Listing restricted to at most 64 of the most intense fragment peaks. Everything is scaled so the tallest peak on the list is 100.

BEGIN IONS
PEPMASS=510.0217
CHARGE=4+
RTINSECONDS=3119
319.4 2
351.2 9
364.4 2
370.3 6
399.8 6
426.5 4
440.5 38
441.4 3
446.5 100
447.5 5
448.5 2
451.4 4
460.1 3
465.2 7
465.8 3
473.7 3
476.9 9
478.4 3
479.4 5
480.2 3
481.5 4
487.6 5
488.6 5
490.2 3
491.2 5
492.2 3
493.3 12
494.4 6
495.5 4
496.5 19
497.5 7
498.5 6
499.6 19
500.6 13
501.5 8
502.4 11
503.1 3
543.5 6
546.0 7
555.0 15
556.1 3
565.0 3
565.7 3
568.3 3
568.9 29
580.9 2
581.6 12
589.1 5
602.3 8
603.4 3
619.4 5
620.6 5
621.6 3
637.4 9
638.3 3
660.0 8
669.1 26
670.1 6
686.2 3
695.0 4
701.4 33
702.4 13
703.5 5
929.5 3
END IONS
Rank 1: KNMVEVPMVGTTIPHEVR (99%)
Monoisotopic mass: 2036.0547 Da
Bonds covered: 5 of 17
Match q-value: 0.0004
Order not fixed by the main ion series: K1-E5, P7-M8, V9-G10, T11-I13, P14-R18
What each peak is: 637.4 is y5+; 476.9 is y8++ +TTI; 555.0 is y10++ +VG; 669.1 is y12++ +PM; 446.5 is y12+++; 602.3 is b5+; 701.4 is b6+ +V; 351.2 is b6++; 929.5 is b8+ +PM; 496.5 is y9-H2O++; 440.5 is y12-H2O+++; 603.4 is b5+ 13C; 638.3 is y5+ 13C; 702.4 is b6+ 13C

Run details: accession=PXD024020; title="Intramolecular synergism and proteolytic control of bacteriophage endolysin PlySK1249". Species in the dataset: Streptococcus agalactiae FSL S3-026 and Streptococcus dysgalactiae subsp. equisimilis SK1249. Digestion was done with trypsin. Low-resolution MS/MS; allow 0.5 m/z on fragment masses.